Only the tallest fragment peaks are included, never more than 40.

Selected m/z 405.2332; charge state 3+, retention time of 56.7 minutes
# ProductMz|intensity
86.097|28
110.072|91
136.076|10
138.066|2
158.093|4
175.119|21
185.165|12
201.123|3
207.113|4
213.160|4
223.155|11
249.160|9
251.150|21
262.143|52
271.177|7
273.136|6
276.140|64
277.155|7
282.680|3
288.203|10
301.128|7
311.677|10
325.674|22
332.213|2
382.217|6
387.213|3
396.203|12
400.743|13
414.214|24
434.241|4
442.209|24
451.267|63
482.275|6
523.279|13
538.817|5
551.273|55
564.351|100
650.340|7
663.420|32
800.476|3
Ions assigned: 175.119 [y1], 288.203 [y2], 451.267 [y3], 564.351 [y4], 282.680 [y4++], 663.420 [y5], 332.213 [y5++], 800.476 [y6], 400.743 [y6++], 482.275 [y7++], 538.817 [y8++], 251.150 [b2], 414.214 [b3], 551.273 [b4], 276.140 [b4++], 650.340 [b5], 325.674 [b5++], 382.217 [b6++], 158.093 [y1-NH3], 271.177 [y2-NH3], 434.241 [y3-NH3], 396.203 [b3-H2O], 223.155 [a2], 523.279 [a4], 185.165 [int VL-CO], 213.160 [int VL], 249.160 [int LY-CO], 273.136 [int YH-CO], 277.155 [int LY], 301.128 [int YH], 86.097 [imm. L/I], 110.072 [imm. H], 136.076 [imm. Y]
Top candidate: HLYHVLYLR - 99%
Mods: none
Molecular formula: C59H88N16O12
Monoisotopic mass: 1212.6768 Da
Error: +0.8 ppm
Explained intensity: 87%
Backbone bonds with an ion: 8 of 8
Protein match: Ribosomal protein L19 (WBGene00111207, A0A4X3NIH5)
Organism: Pristionchus pacificus
Neutral mass: 1212.678 Da

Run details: Species listed for the study: Caenorhabditis briggsae and Pristionchus pacificus. The sample: material: whole animals (gravid adults); genotype: wild type; treatment: IgG control (rabbit IgG); time: adult; extract: immunoprecipitation. The digest was prepared with trypsin. The instrument was Q Exactive Plus, and the fragmentation method was HCD.